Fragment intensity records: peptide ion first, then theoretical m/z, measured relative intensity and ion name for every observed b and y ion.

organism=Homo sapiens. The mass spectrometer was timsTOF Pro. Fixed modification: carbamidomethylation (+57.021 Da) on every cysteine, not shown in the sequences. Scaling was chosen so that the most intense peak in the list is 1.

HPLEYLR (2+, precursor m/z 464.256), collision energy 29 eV
790.446 1.00 [y6]
693.393 0.86 [y5]
580.309 0.54 [y4]
640.309 0.45 [b5]
477.246 0.44 [b4]
451.266 0.29 [y3]

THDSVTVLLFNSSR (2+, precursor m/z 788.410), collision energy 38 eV
441.173 1.00 [b4]
239.114 0.51 [b2]
463.226 0.44 [y4]
540.241 0.41 [b5]
610.294 0.40 [y5]
1036.579 0.38 [y9]
935.531 0.33 [y8]
641.289 0.31 [b6]
1113.594 0.30 [b10]
1222.679 0.30 [y11]
723.378 0.27 [y6]
966.525 0.27 [b9]
836.462 0.25 [y7]
853.441 0.23 [b8]
1337.706 0.20 [y12]
1227.637 0.04 [b11]

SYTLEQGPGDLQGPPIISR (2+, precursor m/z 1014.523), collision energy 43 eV
1161.542 1.00 [b11]
594.277 0.72 [b5]
1306.711 0.45 [y13]
739.446 0.44 [y7]
980.589 0.39 [y9]
867.505 0.33 [y8]
585.372 0.24 [y5]
1249.690 0.16 [y12]
722.336 0.08 [b6]